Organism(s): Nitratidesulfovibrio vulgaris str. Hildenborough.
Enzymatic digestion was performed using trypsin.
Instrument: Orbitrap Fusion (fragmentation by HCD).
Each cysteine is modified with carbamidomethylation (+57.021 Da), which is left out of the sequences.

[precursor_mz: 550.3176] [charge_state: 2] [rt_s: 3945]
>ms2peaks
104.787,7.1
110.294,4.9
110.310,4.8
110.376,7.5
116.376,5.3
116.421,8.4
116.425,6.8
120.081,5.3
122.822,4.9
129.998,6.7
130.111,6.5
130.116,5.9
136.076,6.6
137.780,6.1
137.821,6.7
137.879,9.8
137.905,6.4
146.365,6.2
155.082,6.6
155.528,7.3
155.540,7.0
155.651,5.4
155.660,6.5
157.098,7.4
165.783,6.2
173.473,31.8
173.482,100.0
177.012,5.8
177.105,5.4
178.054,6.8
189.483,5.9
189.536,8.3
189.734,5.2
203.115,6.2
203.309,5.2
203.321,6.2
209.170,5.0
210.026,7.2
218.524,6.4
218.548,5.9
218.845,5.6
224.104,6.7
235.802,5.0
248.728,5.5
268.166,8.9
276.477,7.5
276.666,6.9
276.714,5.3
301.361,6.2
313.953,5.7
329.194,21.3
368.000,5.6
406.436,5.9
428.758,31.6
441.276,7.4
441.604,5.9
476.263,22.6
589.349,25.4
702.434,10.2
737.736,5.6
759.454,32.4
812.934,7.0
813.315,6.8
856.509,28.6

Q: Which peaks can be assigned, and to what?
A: 329.194 is y3 +PGR, 476.263 is y4 +F, 589.349 is y5 +L, 702.434 is y6 +L, 759.454 is y7 +G, 856.509 is y8 +P, 428.758 is y8++, 157.098 is b2 +VG, 268.166 is PGL internal, 120.081 is Imm-F

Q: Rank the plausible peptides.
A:
* VGSPGLLFPGR (confident)